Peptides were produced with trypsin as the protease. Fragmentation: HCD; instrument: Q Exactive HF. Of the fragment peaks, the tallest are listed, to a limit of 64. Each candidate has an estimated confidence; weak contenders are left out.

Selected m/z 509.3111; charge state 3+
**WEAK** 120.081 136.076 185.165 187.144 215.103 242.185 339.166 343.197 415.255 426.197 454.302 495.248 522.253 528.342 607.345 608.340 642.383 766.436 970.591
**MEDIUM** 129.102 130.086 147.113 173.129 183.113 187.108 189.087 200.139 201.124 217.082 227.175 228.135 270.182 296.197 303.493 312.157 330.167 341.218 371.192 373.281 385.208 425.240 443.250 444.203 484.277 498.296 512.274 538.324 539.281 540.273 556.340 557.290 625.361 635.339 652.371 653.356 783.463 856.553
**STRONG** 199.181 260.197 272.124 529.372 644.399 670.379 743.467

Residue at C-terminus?
The residue is lysine (K).

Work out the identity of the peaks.
- y1, 147.113
- y2, 260.197
- y3, 373.281
- y3(2+), 187.144
- y5, 529.372
- y6, 644.399
- y7, 743.467
- y8, 856.553
- y9, 970.591
- b2, 227.175
- b4, 443.250
- b5, 556.340
- b6, 670.379
- b7, 783.463
- y1-18, 129.102
- y1-17, 130.086
- y2-18, 242.185
- b3-18, 296.197
- b4-18, 425.240
- b5-18, 538.324
- b6-18, 652.371
- b6-17, 653.356
- b7-17, 766.436
- a2, 199.181
- a4, 415.255
- a5, 528.342
- a6, 642.383
- internal-LS-28, 173.129
- internal-LS-18, 183.113
- internal-VD-28, 187.108
- internal-SE-28, 189.087
- internal-LN-28, 200.139
- internal-LS, 201.124
- internal-VD, 215.103
- internal-SE, 217.082
- internal-LN, 228.135
- internal-GVI, 270.182
- internal-VDG, 272.124
- internal-LSE-18, 312.157
- internal-LSE, 330.167
- internal-LNI, 341.218
- internal-VDGV, 371.192
- internal-IVDG, 385.208

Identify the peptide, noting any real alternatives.
LLSELNIVDGVILK, probability 0.99

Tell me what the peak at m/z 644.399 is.
You are looking at y6 at m/z 644.399, which corresponds to the last 6 residues (DGVILK), charge 1+.

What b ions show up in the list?
b2, b4, b5, b6 and b7.

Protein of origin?
SUMO-activating enzyme subunit (Uba2, Q7KJV6), residues 519 to 532.